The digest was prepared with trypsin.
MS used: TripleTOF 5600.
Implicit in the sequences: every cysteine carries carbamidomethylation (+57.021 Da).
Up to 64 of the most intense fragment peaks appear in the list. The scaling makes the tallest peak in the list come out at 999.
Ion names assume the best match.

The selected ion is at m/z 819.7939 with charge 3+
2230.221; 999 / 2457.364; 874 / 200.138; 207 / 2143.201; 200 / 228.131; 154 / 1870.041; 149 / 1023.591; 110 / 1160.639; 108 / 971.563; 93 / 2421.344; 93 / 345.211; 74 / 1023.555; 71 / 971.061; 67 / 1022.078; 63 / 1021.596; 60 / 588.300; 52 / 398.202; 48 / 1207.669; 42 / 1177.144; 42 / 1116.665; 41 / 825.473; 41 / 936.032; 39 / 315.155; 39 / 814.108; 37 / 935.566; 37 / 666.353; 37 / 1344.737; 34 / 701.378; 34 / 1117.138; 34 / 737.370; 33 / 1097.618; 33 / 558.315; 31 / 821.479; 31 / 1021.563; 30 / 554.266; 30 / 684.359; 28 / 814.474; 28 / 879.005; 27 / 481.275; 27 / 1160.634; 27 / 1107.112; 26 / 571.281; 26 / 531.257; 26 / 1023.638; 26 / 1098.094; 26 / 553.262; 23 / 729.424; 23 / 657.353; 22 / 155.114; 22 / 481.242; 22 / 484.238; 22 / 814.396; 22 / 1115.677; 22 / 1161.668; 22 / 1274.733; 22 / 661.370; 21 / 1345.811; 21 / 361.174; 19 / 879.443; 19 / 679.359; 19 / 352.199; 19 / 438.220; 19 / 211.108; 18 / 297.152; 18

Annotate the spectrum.
mz,ion
345.211,y3 +PTK
558.315,y6 +GGV
825.473,y9 +PAV
1023.591,y11 +PT
1160.639,y12 +H
1344.737,y14 +AL
729.424,y15^2+ +L
821.479,y17^2+ +LA
879.005,y18^2+ +D
1870.041,y19 +I
935.566,y19^2+
971.061,y20^2+ +A
1021.596,y21^2+ +T
2143.201,y22 +T
2230.221,y23 +S
228.131,b2 +NI
315.155,b3 +S
588.300,b6 +TTA
701.378,b7 +I
1107.112,y23-NH3^2+
211.108,b2-NH3
297.152,b3-H2O
398.202,b4-H2O
571.281,b6-NH3
684.359,b7-NH3
200.138,a2
814.108,precursor-NH3^3+
2457.364,precursor
361.174,internal STTA
481.275,internal PAVGGV
971.563,y20^2+ isotope

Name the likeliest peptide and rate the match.
NISTTAIDLALALHPTPAVGGVPTK [0.99]